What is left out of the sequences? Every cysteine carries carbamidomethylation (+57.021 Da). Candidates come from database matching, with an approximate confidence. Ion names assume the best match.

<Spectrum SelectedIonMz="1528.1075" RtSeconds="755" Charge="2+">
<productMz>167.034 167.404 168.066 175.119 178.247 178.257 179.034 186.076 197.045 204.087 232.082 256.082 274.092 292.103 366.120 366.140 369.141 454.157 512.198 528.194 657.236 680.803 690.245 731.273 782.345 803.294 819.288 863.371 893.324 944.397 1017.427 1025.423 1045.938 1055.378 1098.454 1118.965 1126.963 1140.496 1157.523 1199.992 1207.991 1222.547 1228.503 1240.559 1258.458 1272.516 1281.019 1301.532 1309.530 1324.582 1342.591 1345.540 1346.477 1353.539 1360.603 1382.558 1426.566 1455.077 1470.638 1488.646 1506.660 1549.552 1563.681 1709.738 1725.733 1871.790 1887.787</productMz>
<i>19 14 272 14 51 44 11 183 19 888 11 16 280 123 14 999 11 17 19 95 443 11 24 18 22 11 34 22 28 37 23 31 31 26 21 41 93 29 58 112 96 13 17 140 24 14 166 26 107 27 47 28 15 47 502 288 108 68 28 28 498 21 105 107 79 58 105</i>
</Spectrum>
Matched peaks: no ion series assigned
Likeliest peptide: no reliable match
Observed mass: 3054.200 Da

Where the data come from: In terms of species, the sample is from Homo sapiens. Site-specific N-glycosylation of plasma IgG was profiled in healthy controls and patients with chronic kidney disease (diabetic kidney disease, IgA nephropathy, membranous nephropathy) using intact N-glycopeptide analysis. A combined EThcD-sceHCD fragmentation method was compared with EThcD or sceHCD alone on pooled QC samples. Proteins were subjected to digestion with trypsin. Fragmentation: HCD; instrument: Orbitrap Fusion Lumos.